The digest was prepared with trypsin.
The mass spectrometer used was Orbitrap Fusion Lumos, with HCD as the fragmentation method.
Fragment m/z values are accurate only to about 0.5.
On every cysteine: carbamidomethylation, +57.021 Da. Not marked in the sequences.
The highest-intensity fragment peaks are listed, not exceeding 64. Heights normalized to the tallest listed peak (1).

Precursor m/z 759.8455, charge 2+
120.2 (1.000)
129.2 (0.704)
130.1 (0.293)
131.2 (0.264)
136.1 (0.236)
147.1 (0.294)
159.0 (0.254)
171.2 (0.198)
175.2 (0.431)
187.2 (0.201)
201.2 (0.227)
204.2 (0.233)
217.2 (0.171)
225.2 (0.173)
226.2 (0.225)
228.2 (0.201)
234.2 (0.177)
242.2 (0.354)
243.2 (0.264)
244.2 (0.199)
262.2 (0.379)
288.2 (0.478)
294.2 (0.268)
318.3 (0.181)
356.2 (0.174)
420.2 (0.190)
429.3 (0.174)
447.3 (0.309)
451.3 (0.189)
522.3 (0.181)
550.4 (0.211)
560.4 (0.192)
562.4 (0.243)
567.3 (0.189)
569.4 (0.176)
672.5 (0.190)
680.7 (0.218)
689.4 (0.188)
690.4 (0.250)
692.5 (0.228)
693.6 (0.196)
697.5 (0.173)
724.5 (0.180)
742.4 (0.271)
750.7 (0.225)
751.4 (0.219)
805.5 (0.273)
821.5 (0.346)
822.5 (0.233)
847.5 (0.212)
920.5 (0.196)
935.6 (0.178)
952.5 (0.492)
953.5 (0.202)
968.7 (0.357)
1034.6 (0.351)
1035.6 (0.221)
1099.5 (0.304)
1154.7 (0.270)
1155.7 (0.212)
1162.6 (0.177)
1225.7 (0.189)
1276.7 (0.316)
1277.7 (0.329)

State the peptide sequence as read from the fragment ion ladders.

At charge 2+, a precursor m/z of 759.8455 gives a neutral mass of 1517.676 Da.

From the C-terminus, the y series, with water plus one proton (19.018) as its origin:
y1 147.1: +128.1 = K/Q
y2 204.2: +57.1 = G
y3 318.3: +114.1 = N
y4 447.3: +129.0 = E
y5 562.4: +115.1 = D
y6 690.4: +128.0 = K/Q
y7 805.5: +115.1 = D
y8 952.5: +147.0 = F
y9 1099.5: +147.0 = F
Taking the last y ion from MH+ leaves 419.2 = an open gap

For the b series, read from the N-terminus and start from a proton (1.007):
b2 159.0: +158.0 = a gap (could be A + S, or G + T, in either order)
b4 420.2: +261.2 = a gap (could be C(+57.02) + T, or F + N, or M(+15.99) + N, in either order)
b5 567.3: +147.1 = F

So far the sequence reads <158.0><261.2>FFD(K/Q)DENG(K/Q), with masses in place of the unread parts.

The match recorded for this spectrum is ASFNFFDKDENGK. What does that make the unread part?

The gap of 158.0 is AS, calculated 158.069.
The gap of 261.2 is FN, calculated 261.111.
Peptide mass: 1517.679 Da (calculated).

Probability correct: 99%
Peak assignments:
120.2,F immonium
129.2,y1-H2O
147.1,y1
159.0,b2
187.2,y2-NH3
204.2,y2
288.2,b3-H2O
318.3,y3
420.2,b4
447.3,y4
550.4,y9^2 or b5-NH3
562.4,y5
567.3,b5
690.4,y6
724.5,y12^2
805.5,y7
952.5,y8
953.5,y8 isotope
1099.5,y9